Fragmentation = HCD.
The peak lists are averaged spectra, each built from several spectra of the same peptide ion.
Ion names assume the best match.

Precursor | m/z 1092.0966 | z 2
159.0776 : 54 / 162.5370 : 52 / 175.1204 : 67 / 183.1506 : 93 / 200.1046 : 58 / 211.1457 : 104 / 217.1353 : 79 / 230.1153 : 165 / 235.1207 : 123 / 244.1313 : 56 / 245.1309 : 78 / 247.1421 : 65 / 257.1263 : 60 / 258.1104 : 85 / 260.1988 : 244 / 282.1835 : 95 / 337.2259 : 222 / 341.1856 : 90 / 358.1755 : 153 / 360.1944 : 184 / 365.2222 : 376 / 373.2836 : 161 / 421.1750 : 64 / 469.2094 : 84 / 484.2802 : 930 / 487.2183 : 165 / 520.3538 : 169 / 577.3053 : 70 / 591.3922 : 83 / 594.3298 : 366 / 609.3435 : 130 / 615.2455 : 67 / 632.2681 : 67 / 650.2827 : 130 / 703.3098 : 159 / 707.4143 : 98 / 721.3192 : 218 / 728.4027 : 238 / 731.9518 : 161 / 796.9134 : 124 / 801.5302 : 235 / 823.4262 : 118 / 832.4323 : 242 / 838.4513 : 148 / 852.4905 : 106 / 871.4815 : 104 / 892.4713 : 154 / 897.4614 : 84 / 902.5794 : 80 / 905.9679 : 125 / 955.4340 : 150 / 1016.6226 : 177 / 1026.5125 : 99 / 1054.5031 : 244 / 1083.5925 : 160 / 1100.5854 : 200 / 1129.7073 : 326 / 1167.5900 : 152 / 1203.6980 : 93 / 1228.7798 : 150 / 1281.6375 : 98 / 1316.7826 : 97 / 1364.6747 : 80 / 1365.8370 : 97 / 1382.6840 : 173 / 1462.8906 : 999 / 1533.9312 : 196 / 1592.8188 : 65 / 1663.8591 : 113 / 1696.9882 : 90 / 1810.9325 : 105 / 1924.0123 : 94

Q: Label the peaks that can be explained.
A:
260.20 y2 +IK
373.28 y3 +L
520.35 y4 +F
591.39 y5 +A
801.53 y7 +PL
902.58 y8 +T
1016.62 y9 +N
1129.71 y10 +I
1228.78 y11 +V
1365.84 y12 +H
1462.89 y13 +P
731.95 y13^2
1533.93 y14 +A
1696.99 y15 +Y
159.08 b2 +TG
230.12 b3 +A
358.18 b4 +Q
487.22 b5 +E
650.28 b6 +Y
721.32 b7 +A
955.43 b9 +PH
1054.50 b10 +V
1167.59 b11 +I
1281.64 b12 +N
1382.68 b13 +T
1592.82 b15 +PL
796.91 b15^2
1663.86 b16 +A
832.43 b16^2
1810.93 b17 +F
905.97 b17^2
1924.01 b18 +L
469.21 b5-18
632.27 b6-18
703.31 b7-18
1364.67 b13-18
823.43 b16-18^2
897.46 b17-17^2
1026.51 a10
1083.59 precursor-17^2
183.15 internal PL-28
200.10 internal AQ
211.15 internal PL
235.12 internal PH
257.13 internal GAQ
258.11 internal QE
282.18 internal PLA
421.18 internal QEY

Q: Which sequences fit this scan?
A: TGAQEYAPHVINTPLAFLIK, probability 99%

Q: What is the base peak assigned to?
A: At m/z 1462.8906: y13, corresponding to the last 13 residues (PHVINTPLAFLIK), charge 1+.